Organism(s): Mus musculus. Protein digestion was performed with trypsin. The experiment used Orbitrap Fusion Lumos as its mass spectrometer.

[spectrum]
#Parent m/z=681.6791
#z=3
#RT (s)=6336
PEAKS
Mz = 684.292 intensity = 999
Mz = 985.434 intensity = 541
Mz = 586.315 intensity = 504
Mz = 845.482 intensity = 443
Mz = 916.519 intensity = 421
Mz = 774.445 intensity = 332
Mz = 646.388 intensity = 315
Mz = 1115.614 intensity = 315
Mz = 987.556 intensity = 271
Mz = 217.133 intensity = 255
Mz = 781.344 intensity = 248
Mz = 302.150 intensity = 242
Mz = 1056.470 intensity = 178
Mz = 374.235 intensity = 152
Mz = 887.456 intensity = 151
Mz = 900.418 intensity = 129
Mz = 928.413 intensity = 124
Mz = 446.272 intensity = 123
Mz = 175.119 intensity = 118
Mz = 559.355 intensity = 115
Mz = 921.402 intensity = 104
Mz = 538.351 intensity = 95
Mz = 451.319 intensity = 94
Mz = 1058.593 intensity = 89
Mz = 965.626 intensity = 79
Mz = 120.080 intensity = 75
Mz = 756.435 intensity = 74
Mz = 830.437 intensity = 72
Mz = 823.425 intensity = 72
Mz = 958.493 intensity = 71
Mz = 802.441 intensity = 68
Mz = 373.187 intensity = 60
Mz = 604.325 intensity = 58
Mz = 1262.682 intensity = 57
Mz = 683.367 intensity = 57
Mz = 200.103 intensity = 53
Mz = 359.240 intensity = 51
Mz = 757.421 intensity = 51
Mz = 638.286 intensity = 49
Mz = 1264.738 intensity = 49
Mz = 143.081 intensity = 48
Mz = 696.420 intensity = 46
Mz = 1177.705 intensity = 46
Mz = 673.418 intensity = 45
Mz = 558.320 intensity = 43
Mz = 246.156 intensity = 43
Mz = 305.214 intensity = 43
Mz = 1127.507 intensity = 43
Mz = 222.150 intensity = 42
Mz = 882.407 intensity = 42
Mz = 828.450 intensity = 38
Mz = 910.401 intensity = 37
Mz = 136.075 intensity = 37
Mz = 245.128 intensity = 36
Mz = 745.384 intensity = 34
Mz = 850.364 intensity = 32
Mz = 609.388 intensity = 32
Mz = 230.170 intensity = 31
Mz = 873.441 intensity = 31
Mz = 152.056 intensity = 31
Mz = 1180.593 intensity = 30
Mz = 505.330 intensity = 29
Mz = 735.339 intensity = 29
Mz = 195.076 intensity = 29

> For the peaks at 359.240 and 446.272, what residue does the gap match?
The difference is 87.032, which corresponds to serine (S), residue mass 87.032.

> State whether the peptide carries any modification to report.
Yes. What should be reported: a TMTpro tag on the N-terminus and phosphorylation on S1.

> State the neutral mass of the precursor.
The expression (m/z − 1.00728) × 3 evaluates to 2042.015 Da.

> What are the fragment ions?
F immonium (120.080) | int. AA (143.081) | y1 (175.119) | int. AQ (200.103) | int. PF-28 (217.133) | int. PF (245.128) | y2 (246.156) | int. PFG (302.150) | cleaved tag (305.214) | y3 (359.240) | int. PFGA (373.187) | y4 (446.272) | y5 (559.355) | b3-98 (586.315) | y6 (646.388) | b4-98 (683.367) | b3 (684.292) | y7-18 (756.435) | y7-17 (757.421) | y7 (774.445) | b4 (781.344) | y8-17 (828.450) | b5-98 (830.437) | y8 (845.482) | b6-98 (887.456) | a5 (900.418) | b5-18 (910.401) | y9 (916.519) | b5 (928.413) | b7-98 (958.493) | b6 (985.434) | y10 (987.556) | b7 (1056.470) | y11 (1058.593) | y12 (1115.614) | b8 (1127.507) | y13 (1262.682)

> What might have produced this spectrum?
[TMTpro]-S[Phospho]PDPFGAAAAQSLSLAR
Estimated probability: 99%

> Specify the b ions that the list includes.
b3, b4, b5, b6, b7 and b8.